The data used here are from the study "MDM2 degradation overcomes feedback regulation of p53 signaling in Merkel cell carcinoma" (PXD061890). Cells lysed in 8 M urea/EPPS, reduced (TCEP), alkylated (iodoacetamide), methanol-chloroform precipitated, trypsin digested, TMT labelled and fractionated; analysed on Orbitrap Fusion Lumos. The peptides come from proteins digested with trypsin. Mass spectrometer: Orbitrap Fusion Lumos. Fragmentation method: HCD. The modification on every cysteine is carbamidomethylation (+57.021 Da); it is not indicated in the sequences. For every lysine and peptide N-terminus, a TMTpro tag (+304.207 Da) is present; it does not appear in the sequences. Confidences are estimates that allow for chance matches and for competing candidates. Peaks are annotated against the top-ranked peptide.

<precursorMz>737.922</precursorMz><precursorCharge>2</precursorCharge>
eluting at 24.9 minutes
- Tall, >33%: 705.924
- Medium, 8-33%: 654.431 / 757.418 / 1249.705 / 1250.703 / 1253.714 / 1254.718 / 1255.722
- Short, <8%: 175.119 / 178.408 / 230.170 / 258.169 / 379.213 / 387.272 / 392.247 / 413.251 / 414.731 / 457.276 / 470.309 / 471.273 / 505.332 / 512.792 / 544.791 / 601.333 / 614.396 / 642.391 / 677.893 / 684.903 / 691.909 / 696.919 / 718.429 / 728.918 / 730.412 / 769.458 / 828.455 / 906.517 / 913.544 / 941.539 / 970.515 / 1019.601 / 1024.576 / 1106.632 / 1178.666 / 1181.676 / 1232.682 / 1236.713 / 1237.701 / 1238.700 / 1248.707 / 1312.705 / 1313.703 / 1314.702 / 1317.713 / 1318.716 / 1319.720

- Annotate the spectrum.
  175.12	y1 +R
387.27	y3 +IV
718.43	y6 +AIM[Oxidation]
970.52	y8 +HD
392.25	b1 +S
505.33	b2 +L
642.39	b3 +H
757.42	b4 +D
828.46	b5 +A
414.73	b5 2+
941.54	b6 +I
471.27	b6 2+
544.79	b7 2+ +M[Oxidation]
601.33	b8 2+ +I
470.31	y4-CH4SO
654.43	y6-CH4SO
769.46	y7-CH4SO
906.52	y8-CH4SO
1019.60	y9-CH4SO
1024.58	b7-CH4SO
614.40	a3
913.54	a6
705.92	parent-CH4SO 2+
728.92	parent-H2O 2+

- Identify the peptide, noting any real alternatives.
  SLHDAIM[Oxidation]IVR [0.99]

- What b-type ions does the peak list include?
  b1, b2, b3, b4, b5, b6, b7 and b8.

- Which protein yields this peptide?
  T-complex protein 1 subunit eta (CCT7, Q99832), residues 388 to 397.

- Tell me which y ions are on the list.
  y1, y3, y6 and y8.

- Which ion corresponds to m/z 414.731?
  The identity of the m/z 414.731 peak is b5 2+: the first 5 residues (SLHDA), charge 2+.